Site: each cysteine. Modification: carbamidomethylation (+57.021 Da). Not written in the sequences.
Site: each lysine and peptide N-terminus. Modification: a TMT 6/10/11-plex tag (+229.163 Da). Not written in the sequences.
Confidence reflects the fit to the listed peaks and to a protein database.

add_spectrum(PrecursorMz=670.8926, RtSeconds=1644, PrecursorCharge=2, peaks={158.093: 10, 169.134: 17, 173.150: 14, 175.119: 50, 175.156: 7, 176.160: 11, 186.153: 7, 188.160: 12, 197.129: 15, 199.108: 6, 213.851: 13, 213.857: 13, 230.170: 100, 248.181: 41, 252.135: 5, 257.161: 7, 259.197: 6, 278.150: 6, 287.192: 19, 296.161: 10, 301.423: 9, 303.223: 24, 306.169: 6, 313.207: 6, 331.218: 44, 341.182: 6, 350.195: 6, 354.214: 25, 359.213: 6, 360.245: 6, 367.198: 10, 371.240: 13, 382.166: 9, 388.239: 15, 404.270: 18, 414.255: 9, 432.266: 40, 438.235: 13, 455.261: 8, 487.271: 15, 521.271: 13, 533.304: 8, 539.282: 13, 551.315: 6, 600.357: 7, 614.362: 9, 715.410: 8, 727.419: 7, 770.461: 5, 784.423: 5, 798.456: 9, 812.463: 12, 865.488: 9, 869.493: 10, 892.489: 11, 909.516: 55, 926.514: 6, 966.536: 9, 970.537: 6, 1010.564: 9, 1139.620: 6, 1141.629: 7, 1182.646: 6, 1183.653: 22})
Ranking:
  TTPPTAATPVR	99%
Modifications: only the fixed ones
Monoisotopic mass: 1339.7663 Da
Error: +3.3 ppm
Share of listed intensity explained: 64%
Backbone bonds with an ion: 9 of 10
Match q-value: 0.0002
Protein match: Fibronectin (Fn1, P11276)
Species: Mus musculus
Peaks accounted for:
* 158.093 = y1-NH3
* 169.134 = PV-CO internal
* 175.119 = y1
* 197.129 = PV internal
* 199.108 = TP internal
* 230.170 = intact tag
* 257.161 = y2-NH3
* 278.150 = TPP-H2O internal
* 296.161 = TPP internal
* 303.223 = a1
* 331.218 = b1
* 341.182 = PTAA internal
* 354.214 = y3-NH3
* 367.198 = PPTA internal
* 371.240 = y3
* 404.270 = a2
* 414.255 = b2-H2O
* 432.266 = b2
* 438.235 = PPTAA internal
* 455.261 = y9 2+
* 539.282 = PPTAAT internal
* 614.362 = y6
* 715.410 = y7
* 727.419 = b5
* 770.461 = a6
* 798.456 = b6
* 812.463 = y8
* 869.493 = b7
* 892.489 = y9-NH3
* 909.516 = y9
* 970.537 = b8
* 1010.564 = y10

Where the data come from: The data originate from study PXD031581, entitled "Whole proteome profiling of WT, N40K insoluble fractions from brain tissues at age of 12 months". Sample from Mus musculus. Sample conditions: run type: fraction series; material: hippocampus; time: 12 months of age; extract: RIPA-insoluble fraction (8 M urea, 2% SDS); tmt mix: wild type and N40K transgenic; fraction: 33. Digestion of the proteins employed trypsin. The mass spectrometer used was Q Exactive HF, with HCD as the fragmentation method.